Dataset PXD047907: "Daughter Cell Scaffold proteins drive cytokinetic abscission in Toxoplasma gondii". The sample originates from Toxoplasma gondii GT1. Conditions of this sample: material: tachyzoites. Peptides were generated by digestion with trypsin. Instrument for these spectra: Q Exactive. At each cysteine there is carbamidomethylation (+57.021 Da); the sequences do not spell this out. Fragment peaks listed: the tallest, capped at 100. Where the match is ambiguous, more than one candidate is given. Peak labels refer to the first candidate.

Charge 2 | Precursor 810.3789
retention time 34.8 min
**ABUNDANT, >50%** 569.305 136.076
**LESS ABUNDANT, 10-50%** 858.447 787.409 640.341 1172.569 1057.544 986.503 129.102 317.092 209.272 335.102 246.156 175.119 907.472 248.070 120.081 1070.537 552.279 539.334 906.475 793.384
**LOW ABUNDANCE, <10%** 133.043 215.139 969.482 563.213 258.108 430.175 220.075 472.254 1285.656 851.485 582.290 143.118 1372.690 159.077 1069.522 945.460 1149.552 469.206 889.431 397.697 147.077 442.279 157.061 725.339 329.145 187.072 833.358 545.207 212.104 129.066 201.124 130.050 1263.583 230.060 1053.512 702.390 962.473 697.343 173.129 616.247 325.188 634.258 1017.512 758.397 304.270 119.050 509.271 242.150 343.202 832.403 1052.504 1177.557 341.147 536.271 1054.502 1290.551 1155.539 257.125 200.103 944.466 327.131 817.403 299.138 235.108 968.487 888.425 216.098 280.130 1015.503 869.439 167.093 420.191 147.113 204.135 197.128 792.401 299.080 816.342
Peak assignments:
F immonium 120.08
a1+ 133.04
int(DA-CO) 159.08
int(SL-CO) 173.13
y1+ 175.12
int(DA) 187.07
int(AQ) 200.10
int(SL) 201.12
a2+ 220.08
b2-H2O+ 230.06
y2+ 246.16
b2+ 248.07
b3-H2O+ 317.09
b3+ 335.10
b4-H2O+ 430.18
y4+ 472.25
b5-H2O+ 545.21
y5-NH3+ 552.28
b5+ 563.21
y5+ 569.31
y6+ 640.34
y7+ 787.41
y8+ 858.45
y9-H2O+ 968.49
y9-NH3+ 969.48
y9+ 986.50
y10+ 1057.54
y11-NH3+ 1155.54
y11+ 1172.57
y12+ 1285.66
y13+ 1372.69
Match: CSSLDAQAFAPPEAR
Confidence in the match: secure, 99%
Chemical formula: C68H106N20O24S; Theoretical neutral mass: 1618.7410 Da; Intensity explained: 54%; Backbone bonds with an ion: 12 of 14; From protein: Uncharacterized protein (TGGT1_235160, S7WBE3); Protein positions: 308-322; Species: Toxoplasma gondii; Measured neutral mass: 1618.743 Da